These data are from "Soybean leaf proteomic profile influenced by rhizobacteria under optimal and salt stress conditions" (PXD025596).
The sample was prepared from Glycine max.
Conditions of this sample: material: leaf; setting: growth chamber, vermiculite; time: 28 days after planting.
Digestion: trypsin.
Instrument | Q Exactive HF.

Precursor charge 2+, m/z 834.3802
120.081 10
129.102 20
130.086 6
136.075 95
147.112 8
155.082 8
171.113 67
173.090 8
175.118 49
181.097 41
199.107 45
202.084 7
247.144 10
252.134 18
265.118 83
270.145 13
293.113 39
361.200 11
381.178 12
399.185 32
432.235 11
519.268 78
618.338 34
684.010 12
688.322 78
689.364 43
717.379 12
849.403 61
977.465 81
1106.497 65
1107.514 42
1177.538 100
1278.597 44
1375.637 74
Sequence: YEPTAEQC(cam)AVSAWR, probability 0.99
Modifications: carbamidomethylation on C8 | Calculated mass: 1666.7410 Da | Intensity explained: 88% | Cleavages seen: 12 of 13 | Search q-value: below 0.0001
Peaks accounted for:
120.081 10 none
129.102 20 none
130.086 6 none
136.075 95 immonium Y
147.112 8 none
155.082 8 none
171.113 67 internal-AV
173.090 8 none
175.118 49 y1+
181.097 41 internal-PT-H2O
199.107 45 internal-PT
202.084 7 none
247.144 10 none
252.134 18 internal-PTA-H2O
265.118 83 a2+
270.145 13 internal-PTA
293.113 39 b2+
361.200 11 y2+
381.178 12 none
399.185 32 internal-EPTA
432.235 11 y3+
519.268 78 y4+
618.338 34 y5+
684.010 12 none
688.322 78 y12++
689.364 43 y6+
717.379 12 none
849.403 61 y7+
977.465 81 y8+
1106.497 65 y9+
1107.514 42 none
1177.538 100 y10+
1278.597 44 y11+
1375.637 74 y12+